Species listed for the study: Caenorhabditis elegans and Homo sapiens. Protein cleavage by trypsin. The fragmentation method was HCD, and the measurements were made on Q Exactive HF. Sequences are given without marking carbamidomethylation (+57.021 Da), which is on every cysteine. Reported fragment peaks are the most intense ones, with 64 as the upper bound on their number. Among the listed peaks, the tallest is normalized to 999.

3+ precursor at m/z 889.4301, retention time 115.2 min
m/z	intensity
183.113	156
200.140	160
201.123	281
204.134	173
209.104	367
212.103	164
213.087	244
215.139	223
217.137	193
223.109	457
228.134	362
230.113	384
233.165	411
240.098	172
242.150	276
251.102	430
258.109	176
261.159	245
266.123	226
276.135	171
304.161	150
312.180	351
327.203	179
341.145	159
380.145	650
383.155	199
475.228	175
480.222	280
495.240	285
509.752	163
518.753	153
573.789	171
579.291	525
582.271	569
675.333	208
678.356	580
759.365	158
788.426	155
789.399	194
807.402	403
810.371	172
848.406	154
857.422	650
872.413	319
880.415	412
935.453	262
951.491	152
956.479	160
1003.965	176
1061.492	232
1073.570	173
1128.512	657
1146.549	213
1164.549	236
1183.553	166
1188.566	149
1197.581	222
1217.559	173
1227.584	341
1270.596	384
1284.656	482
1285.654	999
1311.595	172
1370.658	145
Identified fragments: {"b2": 266.12, "b4": 480.22, "y5": 495.24, "b9-H2O(2+)": 509.75, "b9(2+)": 518.75, "b10-H2O(2+)": 573.79, "b5": 579.29, "y6": 582.27, "b6": 678.36, "b7-H2O": 789.40, "b7": 807.40, "y16-H2O(2+)": 857.42, "b8": 935.45, "y9": 956.48, "y11": 1128.51, "b10-H2O": 1146.55, "b10": 1164.55, "y12": 1227.58}
Potential peptides: {"HQDVVVEQTQFQVGDNFISSSSSK": 0.99}
Mods: none; Molecular formula: C114H176N32O42; Calculated mass: 2665.2620 Da; Mass error: +2.4 ppm; Share of listed intensity explained: 33%; Protein: ZM domain-containing protein (hpo-34, K8FDY0); Location: 533-556; Taxon: Caenorhabditis elegans; Neutral mass: 2665.268 Da; Order not fixed by the main ion series: H1-Q2, D3-V4, F11-Q12, G14-D15, N16-I18, S20-K24
Further peaks fit a co-eluting peptide: SYELPDGQVITVGNER (2+), giving b2 251.10, y2 304.16, b3 380.15, y4 475.23, y7 788.43, y12 1284.66